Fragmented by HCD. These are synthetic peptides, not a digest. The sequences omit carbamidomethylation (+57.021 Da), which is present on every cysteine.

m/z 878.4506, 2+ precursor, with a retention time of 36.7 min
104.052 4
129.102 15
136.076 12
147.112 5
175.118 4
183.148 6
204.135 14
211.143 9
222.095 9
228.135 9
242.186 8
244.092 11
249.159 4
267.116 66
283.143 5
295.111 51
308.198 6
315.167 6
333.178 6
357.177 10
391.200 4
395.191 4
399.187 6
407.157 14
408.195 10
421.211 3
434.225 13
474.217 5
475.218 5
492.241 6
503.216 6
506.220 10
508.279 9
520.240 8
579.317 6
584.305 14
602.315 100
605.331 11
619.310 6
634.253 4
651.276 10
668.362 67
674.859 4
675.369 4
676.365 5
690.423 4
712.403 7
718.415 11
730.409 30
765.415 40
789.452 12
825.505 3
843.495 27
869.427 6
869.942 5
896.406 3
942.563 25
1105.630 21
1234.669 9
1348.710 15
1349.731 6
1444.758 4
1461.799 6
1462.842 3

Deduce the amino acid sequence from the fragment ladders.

The precursor has m/z 878.4506 and charge 2+, which gives a neutral mass of 1754.887 Da.

Start at 19.018 (water plus a proton) and follow the y series from the C-terminus:
y1 147.112: +128.094 = K
y2 204.135: +57.023 = G
y3 333.178: +129.043 = E
y4 434.225: +101.047 = T
y6 602.315: +168.090 = a gap that may be A + P (this step gives no order)
y7 730.409: +128.094 = K
y8 843.495: +113.086 = L/I
y9 942.563: +99.068 = V
y10 1105.630: +163.067 = Y
y11 1234.669: +129.039 = E
y12 1348.710: +114.041 = N
y13 1461.799: +113.089 = L/I
The gap from the last y ion to the whole peptide (MH+) is 294.09, which corresponds to a gap that may be F + M(+15.99), or M + Y (this step gives no order)

Starting from a proton (1.007), the b series reads from the N-terminus:
b2 295.111: +294.104 = a gap that may be F + M(+15.99), or M + Y (this step gives no order)
b3 408.195: +113.084 = L/I
b5 651.276: +243.081 = a gap that may be D + Q, or E + N, or G + W (this step gives no order)

Reading, N- to C-terminus: <294.104>LNEYVLK<168.090>TEGK (unresolved stretches are given as masses). L = Leu or Ile.

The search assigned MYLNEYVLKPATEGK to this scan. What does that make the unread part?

294.104: MY, 294.104 by calculation
168.090: PA, 168.090 by calculation
Whole peptide: calculated 1754.891 Da, measured 1754.887.

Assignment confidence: 0.99
Assigned peaks:
- 602.315: y6
- 267.116: a2
- 295.111: b2
- 730.409: y7
- 843.495: y8
- 942.563: y9
- 1105.630: y10
- 129.102: y1-H2O
- 1348.710: y12
- 584.305: y6-H2O
- 407.157: internal NEY
- 204.135: y2
- 434.225: y4
- 136.076: immonium Y
- 244.092: internal NE
- 651.276: b5
- 357.177: internal LNE
- 408.195: b3
- 1234.669: y11
- 228.135: internal LN
- 242.186: internal LK
- 520.240: internal YLNE
- 712.403: y7-H2O
- 399.187: internal PATE
- 333.178: y3
- 315.167: y3-H2O
- 1461.799: y13
- 147.112: y1
- 869.942: p-NH3++
- 104.052: immonium M
- 634.253: b5-NH3
- 674.859: y12++
- 391.200: internal YLN
- 1444.758: y13-NH3